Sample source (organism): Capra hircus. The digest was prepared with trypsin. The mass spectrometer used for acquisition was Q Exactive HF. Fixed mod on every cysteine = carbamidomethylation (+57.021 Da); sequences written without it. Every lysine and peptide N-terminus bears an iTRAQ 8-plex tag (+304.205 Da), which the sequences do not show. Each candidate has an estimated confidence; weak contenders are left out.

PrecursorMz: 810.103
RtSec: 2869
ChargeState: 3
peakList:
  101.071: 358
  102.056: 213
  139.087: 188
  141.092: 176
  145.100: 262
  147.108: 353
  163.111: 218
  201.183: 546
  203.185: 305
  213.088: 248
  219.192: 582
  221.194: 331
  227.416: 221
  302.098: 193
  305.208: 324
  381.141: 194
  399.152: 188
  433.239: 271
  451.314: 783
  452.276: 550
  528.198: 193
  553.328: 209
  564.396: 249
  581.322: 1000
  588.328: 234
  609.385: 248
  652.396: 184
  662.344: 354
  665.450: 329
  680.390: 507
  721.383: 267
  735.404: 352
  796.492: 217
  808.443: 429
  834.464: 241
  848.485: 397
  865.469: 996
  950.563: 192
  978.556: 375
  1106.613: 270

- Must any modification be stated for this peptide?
  No reportable modification.

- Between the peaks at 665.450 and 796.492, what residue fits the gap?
  The two peaks differ by 131.042; this matches methionine (M), residue mass 131.040.

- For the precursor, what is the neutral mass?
  First m/z − 1.00728, then × 3: 2427.287 Da.

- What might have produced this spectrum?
  FEVQGLQPNGEEMTLK
Confidence in the match: 99%
Alternative assignments: none in contention

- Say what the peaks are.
  101.071 is immonium Q, 102.056 is immonium E, 451.314 is y1, 452.276 is b1, 553.328 is a2, 564.396 is y2, 581.322 is b2, 652.396 is a3, 665.450 is y3, 680.390 is b3, 796.492 is y4, 808.443 is b4, 865.469 is b5, 950.563 is a6, 978.556 is b6, 1106.613 is b7